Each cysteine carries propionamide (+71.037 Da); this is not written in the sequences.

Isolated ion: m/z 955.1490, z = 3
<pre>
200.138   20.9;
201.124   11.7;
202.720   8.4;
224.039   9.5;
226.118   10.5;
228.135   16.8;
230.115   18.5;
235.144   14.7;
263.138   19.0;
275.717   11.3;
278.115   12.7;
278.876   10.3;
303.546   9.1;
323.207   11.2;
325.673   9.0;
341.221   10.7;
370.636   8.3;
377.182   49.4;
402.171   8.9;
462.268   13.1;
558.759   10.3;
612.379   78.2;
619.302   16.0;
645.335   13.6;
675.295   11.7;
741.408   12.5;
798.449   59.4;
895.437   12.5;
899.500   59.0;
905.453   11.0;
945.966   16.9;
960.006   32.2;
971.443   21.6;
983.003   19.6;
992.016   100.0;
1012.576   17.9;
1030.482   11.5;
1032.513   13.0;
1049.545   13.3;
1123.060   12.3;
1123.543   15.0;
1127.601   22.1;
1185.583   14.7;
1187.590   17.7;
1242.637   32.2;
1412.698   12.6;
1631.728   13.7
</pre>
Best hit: VYNIEFN(deam)PPKTM(ox)GIDDLTGEPLVQR 90%
Chemical formula: C127H199N31O42S
Theoretical neutral mass: 2862.4110 Da
Mass error: +5.0 ppm
Matched intensity: 65%
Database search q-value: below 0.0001
Taxon: Bos taurus
Precursor neutral mass: 2862.425 Da
Stretches of unproven order: V1-Y2, P8-I14, G19-E20, P21-R25
Explained peaks:
internal NI-CO: 200.138
internal NI: 228.135
a2: 235.144
b2: 263.138
internal YN: 278.115
internal PPK: 323.207
internal LVQ: 341.221
b3: 377.182
y5: 612.379
b5: 619.302
y7: 798.449
y8: 899.500
y18-H2O++: 983.003
y18++: 992.016
y9: 1012.576
y19++: 1049.545
y20++: 1123.060
y10: 1127.601
b10-H2O: 1185.583
y21++: 1187.590
y11: 1242.637

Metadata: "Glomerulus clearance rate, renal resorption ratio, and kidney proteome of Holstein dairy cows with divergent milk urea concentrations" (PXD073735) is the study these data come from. Sample source (organism): Bos taurus. The peptides come from proteins digested with trypsin. Mass spectrometer: Q Exactive HF.